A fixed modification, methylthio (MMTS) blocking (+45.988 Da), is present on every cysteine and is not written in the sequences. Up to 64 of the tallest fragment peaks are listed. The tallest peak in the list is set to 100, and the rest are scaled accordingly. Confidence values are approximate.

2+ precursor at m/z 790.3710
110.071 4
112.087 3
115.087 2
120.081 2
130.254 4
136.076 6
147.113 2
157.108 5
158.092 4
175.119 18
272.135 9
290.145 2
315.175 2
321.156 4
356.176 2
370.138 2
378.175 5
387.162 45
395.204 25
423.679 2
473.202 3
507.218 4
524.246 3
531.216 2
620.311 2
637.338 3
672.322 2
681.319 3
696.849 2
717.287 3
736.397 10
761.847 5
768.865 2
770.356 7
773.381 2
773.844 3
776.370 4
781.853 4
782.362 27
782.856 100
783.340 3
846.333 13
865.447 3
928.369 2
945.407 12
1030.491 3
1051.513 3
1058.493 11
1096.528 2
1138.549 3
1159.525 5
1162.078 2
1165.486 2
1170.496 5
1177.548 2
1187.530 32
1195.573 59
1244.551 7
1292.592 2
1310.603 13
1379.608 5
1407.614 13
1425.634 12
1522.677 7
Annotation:
* 110.07 = imm(H)
* 120.08 = imm(F)
* 147.11 = y1
* 356.18 = b3
* 672.32 = y11-H2O^2
* 681.32 = y11^2
* 781.85 = precursor-NH3^2
* 1096.53 = y9
Proposed peptide: AFHQTCPNFVIEK
Conf.: 90%
Precursor error: -3.1 ppm
Bond coverage: 4 of 12
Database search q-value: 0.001
Neutral mass: 1578.727 Da
Order not shown by the fragments: A1-F2, T5-E12

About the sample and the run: The sample is from Rattus norvegicus. The sample: strain: BXH6 recombinant inbred; material: liver; genotype: wild type. Digestion enzyme: trypsin. For these measurements the instrument was Orbitrap Exploris 480 and fragmentation was done by HCD.